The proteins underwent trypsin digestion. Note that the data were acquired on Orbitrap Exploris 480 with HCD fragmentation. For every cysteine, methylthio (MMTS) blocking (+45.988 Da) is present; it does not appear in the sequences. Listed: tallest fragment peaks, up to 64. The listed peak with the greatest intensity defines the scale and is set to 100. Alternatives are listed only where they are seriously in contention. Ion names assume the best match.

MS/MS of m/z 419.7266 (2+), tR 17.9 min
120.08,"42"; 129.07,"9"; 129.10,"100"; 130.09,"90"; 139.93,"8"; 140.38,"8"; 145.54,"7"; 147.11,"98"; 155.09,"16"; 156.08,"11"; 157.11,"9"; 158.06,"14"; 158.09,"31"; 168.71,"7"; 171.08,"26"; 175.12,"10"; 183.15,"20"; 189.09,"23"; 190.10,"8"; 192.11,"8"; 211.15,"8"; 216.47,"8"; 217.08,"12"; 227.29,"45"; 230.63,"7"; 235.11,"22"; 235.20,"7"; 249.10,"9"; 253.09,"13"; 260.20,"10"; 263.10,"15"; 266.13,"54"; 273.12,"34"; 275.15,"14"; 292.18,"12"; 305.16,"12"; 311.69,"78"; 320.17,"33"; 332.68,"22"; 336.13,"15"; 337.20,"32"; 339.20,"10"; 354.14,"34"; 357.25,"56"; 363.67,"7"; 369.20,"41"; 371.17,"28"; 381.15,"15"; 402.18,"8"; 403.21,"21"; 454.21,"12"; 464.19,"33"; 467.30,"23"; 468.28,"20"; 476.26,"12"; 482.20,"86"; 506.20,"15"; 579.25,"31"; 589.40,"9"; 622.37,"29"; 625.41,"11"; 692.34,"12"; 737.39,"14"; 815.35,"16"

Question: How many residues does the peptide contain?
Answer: It contains 7 residues.

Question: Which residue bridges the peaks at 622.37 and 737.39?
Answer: Measured gap 115.02 versus residue mass 115.03: a match to aspartate (D).

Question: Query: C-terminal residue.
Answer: Lysine (K)

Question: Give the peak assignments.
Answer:
| m/z | ion |
|---|---|
| 147.11 | y1 |
| 260.20 | y2 |
| 357.25 | y3 |
| 622.37 | y5 |
| 311.69 | y5²⁺ |
| 737.39 | y6 |
| 369.20 | y6²⁺ |
| 217.08 | b2 |
| 354.14 | b3 |
| 482.20 | b4 |
| 579.25 | b5 |
| 692.34 | b6 |
| 129.10 | y1-H2O |
| 130.09 | y1-NH3 |
| 467.30 | y4-H2O |
| 468.28 | y4-NH3 |
| 336.13 | b3-H2O |
| 464.19 | b4-H2O |
| 189.09 | a2 |
| 454.21 | a4 |
| 183.15 | internal PI-CO |
| 211.15 | internal PI |
| 253.09 | internal DH |
| 266.13 | internal HQ |
| 339.20 | internal QPI |
| 381.15 | internal DHQ |
| 476.26 | internal HQPI |

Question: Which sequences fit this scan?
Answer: {"TDHQPIK": "highly likely"}

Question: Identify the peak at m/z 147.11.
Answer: Peak at m/z 147.11, assigned y1: the last residue (K), charge 1+.

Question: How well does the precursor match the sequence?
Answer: The mass error is +5.0 ppm, as the calculated m/z is 419.7245.